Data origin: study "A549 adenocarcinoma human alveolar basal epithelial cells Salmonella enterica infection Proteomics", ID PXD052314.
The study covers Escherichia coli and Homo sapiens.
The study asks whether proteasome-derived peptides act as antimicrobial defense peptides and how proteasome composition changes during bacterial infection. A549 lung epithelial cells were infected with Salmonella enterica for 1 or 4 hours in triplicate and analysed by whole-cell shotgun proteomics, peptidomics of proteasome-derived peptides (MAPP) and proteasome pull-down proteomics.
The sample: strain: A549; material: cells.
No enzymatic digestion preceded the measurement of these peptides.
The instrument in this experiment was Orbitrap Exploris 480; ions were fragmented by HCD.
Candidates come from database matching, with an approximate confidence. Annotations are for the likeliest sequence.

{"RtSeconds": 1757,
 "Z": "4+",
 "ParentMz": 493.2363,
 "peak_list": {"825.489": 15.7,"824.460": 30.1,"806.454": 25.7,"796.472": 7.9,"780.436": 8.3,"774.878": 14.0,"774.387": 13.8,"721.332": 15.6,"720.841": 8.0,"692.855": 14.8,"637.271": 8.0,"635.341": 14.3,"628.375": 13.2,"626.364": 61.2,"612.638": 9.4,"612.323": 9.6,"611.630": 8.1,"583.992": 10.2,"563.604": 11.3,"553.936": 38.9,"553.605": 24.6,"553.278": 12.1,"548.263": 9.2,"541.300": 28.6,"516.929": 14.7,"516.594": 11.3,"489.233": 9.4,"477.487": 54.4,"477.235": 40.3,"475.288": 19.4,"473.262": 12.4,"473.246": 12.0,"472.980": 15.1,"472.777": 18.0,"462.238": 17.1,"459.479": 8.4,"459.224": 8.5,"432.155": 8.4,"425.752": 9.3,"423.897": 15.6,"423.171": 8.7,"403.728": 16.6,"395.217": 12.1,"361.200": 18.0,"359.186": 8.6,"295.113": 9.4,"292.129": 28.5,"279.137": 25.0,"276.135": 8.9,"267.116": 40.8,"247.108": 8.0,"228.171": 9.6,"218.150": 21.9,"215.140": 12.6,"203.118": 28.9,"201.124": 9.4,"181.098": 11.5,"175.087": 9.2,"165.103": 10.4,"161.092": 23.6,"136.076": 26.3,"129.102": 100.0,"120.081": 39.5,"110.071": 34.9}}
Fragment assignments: 110.071 -> immonium H, 120.081 -> immonium F, 136.076 -> immonium Y, 201.124 -> y2-NH3, 218.150 -> y2, 267.116 -> a2, 295.113 -> b2, 361.200 -> y10+++, 423.171 -> b3, 423.897 -> y12+++, 462.238 -> y13+++, 475.288 -> y5, 477.235 -> precursor-CH4SO++++, 477.487 -> precursor-CH4SO++++ isotope, 516.594 -> y14+++, 516.929 -> y14+++ isotope, 541.300 -> y10++, 635.341 -> y12++, 692.855 -> y13++, 774.387 -> y14++
Possible identities:
1. M[Oxidation]FQYDSTHGKFHGTVKA (prob. 99%)
PTMs: oxidation on M1 | Formula: C88H128N24O26S | Matched intensity: 37% | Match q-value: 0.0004 | Source protein: Glyceraldehyde-3-phosphate dehydrogenase (GAPDH, P04406) | Location: 46-62 | Species: Homo sapiens | Neutral mass: 1968.916 Da